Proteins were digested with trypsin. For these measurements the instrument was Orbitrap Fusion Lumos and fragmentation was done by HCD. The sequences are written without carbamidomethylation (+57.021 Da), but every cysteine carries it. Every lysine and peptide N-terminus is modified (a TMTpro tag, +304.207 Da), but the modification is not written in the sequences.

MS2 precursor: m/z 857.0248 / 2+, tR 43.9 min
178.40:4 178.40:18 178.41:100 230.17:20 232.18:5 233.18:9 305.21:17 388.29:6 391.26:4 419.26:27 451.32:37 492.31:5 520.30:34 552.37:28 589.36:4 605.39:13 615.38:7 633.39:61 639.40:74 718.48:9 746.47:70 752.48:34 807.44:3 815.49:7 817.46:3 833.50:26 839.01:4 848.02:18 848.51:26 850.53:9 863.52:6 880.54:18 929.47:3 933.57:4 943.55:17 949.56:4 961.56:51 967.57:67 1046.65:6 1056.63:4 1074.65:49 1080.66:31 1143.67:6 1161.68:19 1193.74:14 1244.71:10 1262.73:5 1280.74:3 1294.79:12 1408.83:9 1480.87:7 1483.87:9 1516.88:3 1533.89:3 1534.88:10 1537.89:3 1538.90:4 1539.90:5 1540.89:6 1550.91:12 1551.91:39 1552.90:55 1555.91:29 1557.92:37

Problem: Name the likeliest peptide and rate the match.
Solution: NTLLSQISTK 99%

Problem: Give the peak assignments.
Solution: 305.21 is intact tag; 391.26 is a1; 419.26 is b1; 451.32 is y1; 492.31 is a2; 520.30 is b2; 552.37 is y2; 605.39 is a3; 615.38 is b3-H2O; 633.39 is b3; 639.40 is y3; 718.48 is a4; 746.47 is b4; 752.48 is y4; 815.49 is b5-H2O; 833.50 is b5; 848.02 is precursor-H2O^2+; 848.51 is precursor-NH3^2+; 863.52 is y5-NH3; 880.54 is y5; 933.57 is a6; 943.55 is b6-H2O; 949.56 is y6-H2O; 961.56 is b6; 967.57 is y6; 1046.65 is a7; 1056.63 is b7-H2O; 1074.65 is b7; 1080.66 is y7; 1143.67 is b8-H2O; 1161.68 is b8; 1193.74 is y8; 1244.71 is b9-H2O; 1262.73 is b9; 1294.79 is y9

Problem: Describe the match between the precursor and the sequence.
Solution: The theoretical m/z is 857.0237, which gives an error of +1.2 ppm.